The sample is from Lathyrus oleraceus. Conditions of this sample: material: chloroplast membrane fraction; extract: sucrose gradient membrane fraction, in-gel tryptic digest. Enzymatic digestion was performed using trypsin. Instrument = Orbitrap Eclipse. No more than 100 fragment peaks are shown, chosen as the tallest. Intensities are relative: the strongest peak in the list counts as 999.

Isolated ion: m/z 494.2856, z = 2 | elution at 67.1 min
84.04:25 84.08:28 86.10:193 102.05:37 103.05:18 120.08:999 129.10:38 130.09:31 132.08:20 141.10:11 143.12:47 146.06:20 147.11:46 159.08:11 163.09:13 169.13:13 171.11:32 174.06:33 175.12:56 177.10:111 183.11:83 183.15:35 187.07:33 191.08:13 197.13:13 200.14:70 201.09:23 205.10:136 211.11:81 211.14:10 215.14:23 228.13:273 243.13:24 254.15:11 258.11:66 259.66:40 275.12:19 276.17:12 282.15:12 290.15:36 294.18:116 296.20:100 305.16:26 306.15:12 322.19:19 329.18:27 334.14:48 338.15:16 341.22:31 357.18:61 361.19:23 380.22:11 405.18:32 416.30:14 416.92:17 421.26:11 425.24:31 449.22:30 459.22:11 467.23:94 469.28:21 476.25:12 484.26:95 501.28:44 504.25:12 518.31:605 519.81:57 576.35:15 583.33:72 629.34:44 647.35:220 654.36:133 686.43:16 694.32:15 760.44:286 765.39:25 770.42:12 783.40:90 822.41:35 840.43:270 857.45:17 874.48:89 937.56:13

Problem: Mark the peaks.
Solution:
84.04	immonium E-H2O
86.10	immonium L/I
102.05	immonium E
120.08	immonium F
169.13	int PV-CO
175.12	y1
197.13	int PV
200.14	a2
211.11	b2-NH3
215.14	int IE-CO
228.13	b2
243.13	int IE
259.66	y4^2+
305.16	y2-NH3
322.19	y2
341.22	b3
357.18	int NIE
421.26	y3
501.28	y4-NH3
518.31	y4
629.34	y5-H2O
647.35	y5
760.44	y6
857.45	y7-NH3
874.48	y7

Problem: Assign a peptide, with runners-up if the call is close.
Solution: LNIEPVFR (prob. 0.99)